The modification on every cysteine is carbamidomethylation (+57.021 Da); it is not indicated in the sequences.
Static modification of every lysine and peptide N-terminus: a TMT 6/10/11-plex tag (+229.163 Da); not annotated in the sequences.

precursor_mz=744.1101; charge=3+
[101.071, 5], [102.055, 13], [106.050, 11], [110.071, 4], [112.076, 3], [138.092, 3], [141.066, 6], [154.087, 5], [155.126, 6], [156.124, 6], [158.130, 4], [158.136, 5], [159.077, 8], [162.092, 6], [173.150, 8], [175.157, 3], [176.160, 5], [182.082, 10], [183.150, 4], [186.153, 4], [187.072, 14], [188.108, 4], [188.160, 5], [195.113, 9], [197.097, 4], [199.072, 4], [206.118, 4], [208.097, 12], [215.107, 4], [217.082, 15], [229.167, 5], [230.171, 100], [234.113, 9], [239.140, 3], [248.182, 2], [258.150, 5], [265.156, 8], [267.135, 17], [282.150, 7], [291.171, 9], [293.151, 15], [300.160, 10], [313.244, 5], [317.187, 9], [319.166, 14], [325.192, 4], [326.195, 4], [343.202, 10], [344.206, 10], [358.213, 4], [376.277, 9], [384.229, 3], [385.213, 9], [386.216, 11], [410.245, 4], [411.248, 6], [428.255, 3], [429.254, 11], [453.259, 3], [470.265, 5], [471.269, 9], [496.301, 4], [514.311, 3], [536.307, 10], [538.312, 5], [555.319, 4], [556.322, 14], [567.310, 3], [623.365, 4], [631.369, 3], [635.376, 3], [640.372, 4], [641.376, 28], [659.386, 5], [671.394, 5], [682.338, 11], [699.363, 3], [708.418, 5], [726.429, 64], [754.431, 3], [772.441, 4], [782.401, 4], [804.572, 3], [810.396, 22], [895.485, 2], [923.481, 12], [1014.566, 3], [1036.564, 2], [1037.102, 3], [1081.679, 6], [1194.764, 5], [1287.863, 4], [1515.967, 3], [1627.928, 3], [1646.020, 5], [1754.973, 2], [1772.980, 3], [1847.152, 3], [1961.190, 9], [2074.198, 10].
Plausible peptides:
- AEHDQLLLNYAKK, probability 90%
Modified residues: only the fixed ones | Monoisotopic mass: 2229.3090 Da | Precursor error: -0.2 ppm | Backbone bonds with an ion: 8 of 12 | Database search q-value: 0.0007 | Organism: Homo sapiens
Marked peaks:
y1	376.28
y3	804.57
y5	1081.68
y6	1194.76
b3	567.31
b4	682.34
b5	810.40
b6	923.48
b7	1036.56
y10-H2O	1646.02
a5	782.40
a6	895.49
immonium Q	101.07
immonium E	102.06
immonium H	110.07
cleaved tag	230.17

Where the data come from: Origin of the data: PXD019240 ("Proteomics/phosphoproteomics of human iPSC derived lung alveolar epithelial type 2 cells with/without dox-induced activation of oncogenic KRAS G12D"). The sample analysed here came from Homo sapiens. Experimental condition: strain: iPSC line with NKX2-1 GFP and SFTPC tdTomato reporters; material: iPSC-derived alveolar epithelial type 2 cells; genotype: doxycycline-inducible KRAS G12D in AAVS1; extract: whole proteome; tmt mix: doxycycline vs vehicle. Proteins were cut into peptides with trypsin. MS instrument: Q Exactive HF-X. Processing: isotope clusters collapsed and converted to charge 1; other peaks left as measured.